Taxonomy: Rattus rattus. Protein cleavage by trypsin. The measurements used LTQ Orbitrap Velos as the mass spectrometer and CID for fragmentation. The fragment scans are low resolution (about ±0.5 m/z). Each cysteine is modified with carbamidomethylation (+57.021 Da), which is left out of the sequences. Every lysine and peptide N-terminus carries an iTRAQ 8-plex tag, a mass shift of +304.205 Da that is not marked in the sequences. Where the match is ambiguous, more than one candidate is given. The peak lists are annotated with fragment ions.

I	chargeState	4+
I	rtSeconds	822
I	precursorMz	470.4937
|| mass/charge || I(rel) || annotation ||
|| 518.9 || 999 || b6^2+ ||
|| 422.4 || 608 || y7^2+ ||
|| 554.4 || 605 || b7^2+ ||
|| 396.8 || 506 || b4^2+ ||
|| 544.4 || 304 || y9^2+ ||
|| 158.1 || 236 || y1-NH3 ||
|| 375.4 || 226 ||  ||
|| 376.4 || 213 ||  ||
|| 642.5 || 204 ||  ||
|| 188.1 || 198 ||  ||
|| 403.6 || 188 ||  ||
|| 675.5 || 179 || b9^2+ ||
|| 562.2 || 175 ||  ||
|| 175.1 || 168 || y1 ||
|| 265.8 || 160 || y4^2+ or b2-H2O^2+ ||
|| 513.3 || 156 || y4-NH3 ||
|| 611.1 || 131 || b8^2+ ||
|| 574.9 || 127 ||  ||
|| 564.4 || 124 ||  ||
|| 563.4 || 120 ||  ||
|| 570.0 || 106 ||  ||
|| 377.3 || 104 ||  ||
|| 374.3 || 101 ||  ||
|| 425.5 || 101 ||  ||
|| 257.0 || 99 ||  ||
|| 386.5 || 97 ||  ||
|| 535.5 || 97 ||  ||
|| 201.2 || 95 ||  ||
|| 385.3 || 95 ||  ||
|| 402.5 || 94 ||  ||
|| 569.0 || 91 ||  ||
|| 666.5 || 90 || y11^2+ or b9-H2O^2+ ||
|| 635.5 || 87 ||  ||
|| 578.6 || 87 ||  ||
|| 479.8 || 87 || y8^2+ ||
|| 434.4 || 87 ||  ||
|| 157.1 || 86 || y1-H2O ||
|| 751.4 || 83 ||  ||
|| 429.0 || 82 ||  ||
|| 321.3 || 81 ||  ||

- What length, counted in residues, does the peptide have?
  13 amino acid residues.

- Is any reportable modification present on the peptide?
  Negative.

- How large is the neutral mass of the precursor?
  Taking the proton mass 1.00728 off the m/z and then multiplying by 4 gives 1877.946 Da.

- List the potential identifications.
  {"SREDEDALEQARR": "99%"}